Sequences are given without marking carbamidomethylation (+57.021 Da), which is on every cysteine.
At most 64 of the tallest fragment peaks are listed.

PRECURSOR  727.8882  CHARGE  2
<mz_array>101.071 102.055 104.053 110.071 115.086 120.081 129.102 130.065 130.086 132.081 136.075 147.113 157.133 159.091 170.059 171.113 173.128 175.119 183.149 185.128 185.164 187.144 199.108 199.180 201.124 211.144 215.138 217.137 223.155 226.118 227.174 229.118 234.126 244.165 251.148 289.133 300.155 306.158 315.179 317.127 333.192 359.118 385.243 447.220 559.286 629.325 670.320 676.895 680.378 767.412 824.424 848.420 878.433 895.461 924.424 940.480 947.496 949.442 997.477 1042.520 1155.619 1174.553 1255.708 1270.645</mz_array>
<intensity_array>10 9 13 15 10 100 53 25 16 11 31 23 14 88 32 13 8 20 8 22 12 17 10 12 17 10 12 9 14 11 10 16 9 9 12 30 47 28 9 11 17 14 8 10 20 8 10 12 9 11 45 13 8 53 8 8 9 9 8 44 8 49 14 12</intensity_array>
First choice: IADLFAGSGTFSLR - 0.99
Elemental formula: C66H103N17O20
Theoretical neutral mass: 1453.7565 Da
Intensity explained: 33%
Bond coverage: 8 of 13
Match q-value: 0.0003
Order not shown by the fragments: I1-A2, G9-L13
Assignments: 120.081 F immonium; 157.133 a2; 175.119 y1; 185.128 b2; 300.155 b3; 447.220 int(ADLF); 680.378 y6; 767.412 y7; 824.424 y8; 878.433 y9-NH3; 895.461 y9; 1042.520 y10; 1155.619 y11; 1270.645 y12

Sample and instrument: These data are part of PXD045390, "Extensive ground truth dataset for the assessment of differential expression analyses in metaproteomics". The proteins were cleaved with trypsin. The instrument in this experiment was Orbitrap Exploris 480; ions were fragmented by HCD.